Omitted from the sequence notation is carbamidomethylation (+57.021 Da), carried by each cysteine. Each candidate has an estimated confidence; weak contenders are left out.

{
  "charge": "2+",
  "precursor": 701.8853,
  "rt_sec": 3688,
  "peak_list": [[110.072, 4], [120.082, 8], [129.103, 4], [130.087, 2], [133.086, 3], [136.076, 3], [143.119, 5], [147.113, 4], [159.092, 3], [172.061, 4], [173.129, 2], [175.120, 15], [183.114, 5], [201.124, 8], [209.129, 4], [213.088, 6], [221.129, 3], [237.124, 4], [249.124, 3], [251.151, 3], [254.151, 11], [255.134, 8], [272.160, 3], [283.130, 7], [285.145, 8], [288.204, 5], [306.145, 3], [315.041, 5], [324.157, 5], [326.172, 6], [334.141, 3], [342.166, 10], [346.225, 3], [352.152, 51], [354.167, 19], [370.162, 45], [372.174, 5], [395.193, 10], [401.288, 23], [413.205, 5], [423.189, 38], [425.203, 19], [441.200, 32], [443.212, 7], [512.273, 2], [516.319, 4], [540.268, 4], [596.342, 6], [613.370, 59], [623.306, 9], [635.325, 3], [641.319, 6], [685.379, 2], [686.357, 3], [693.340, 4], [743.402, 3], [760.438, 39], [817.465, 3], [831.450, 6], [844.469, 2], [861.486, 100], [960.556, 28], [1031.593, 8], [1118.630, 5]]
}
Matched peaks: {"175.120": "y_1", "288.204": "y_2", "401.288": "y_3", "516.319": "y_4", "613.370": "y_5", "760.438": "y_6", "861.486": "y_7", "960.556": "y_8", "1031.593": "y_9", "1118.630": "y_10", "172.061": "b_1", "285.145": "b_2", "372.174": "b_3", "443.212": "b_4", "596.342": "y_5-NH3", "354.167": "b_3-H2O", "425.203": "b_4-H2O", "173.129": "LS-CO internal", "183.114": "LS-H2O internal", "201.124": "LS internal", "213.088": "PD internal", "221.129": "TF-CO internal", "249.124": "TF internal", "254.151": "LSA-H2O internal", "272.160": "LSA internal", "326.172": "PDI internal", "120.082": "imm F"}
Likeliest peptide: (+42.01)-ELSAVTFPDIIR (secure, 99%)
PTMs: acetylation on the N-terminus; Formula: C64H103N15O20; Theoretical neutral mass: 1401.7504 Da; Intensity explained: 57%; Cleavages seen: 11 of 11; Protein match: Signal transducer and activator of transcription 1-alpha/beta (STAT1, P42224)

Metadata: Sample species: Homo sapiens. Cleavage enzyme: trypsin. Fragmentation: HCD.